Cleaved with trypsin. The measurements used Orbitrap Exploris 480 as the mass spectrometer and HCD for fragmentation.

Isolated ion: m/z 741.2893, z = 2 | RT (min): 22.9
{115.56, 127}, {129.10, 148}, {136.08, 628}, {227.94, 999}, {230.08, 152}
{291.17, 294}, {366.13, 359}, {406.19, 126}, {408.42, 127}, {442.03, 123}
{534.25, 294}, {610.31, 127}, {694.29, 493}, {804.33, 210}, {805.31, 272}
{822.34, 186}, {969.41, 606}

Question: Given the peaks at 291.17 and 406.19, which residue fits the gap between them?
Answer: The interval measures 115.02 and matches aspartate (D), residue mass 115.03.

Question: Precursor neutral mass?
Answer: Taking the proton mass 1.00728 off the m/z and then multiplying by 2 gives 1480.564 Da.

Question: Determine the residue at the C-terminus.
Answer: Lysine, symbol K.

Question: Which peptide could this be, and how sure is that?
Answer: {"SDYM[Oxidation]FQC[Carbamidomethyl]GADGSK": "99%"}

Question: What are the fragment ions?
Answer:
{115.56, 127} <none>, {129.10, 148} <y_1-H2O>, {136.08, 628} <imm. Y>, {227.94, 999} <none>, {230.08, 152} <none>
{291.17, 294} <y_3>, {366.13, 359} <b_3>, {406.19, 126} <y_4>, {408.42, 127} <none>, {442.03, 123} <none>
{534.25, 294} <y_6>, {610.31, 127} <none>, {694.29, 493} <y_7>, {804.33, 210} <y_8-H2O>, {805.31, 272} <y_8-NH3>
{822.34, 186} <y_8>, {969.41, 606} <y_9>

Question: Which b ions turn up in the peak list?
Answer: b3.

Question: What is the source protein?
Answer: Glutathione synthetase (Gss, P51855, Mus musculus), residues 126 to 138 (other genes whose proteins hold it: 1).

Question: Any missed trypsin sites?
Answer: None present.